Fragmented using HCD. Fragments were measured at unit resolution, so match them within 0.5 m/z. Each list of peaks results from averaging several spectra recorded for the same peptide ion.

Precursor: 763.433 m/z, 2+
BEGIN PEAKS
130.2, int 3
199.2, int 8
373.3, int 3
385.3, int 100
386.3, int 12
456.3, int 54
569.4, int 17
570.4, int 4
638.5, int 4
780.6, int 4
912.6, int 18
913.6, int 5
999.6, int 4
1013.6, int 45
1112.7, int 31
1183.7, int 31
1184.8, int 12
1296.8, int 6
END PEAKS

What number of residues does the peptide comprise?
Residues: 15.

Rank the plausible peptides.
SAALAVTDEVALPIR (secure)

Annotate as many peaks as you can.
{"385.3": "y3", "386.3": "y3 isotope", "569.4": "y5", "570.4": "y5 isotope", "780.6": "y7-NH3", "912.6": "y8", "913.6": "y8 isotope", "1013.6": "y9", "1112.7": "y10", "1183.7": "y11", "1184.8": "y11 isotope", "1296.8": "y12"}

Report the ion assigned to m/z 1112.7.
The ion at m/z 1112.7 is y10, corresponding to the last 10 residues (VTDEVALPIR), charge 1+.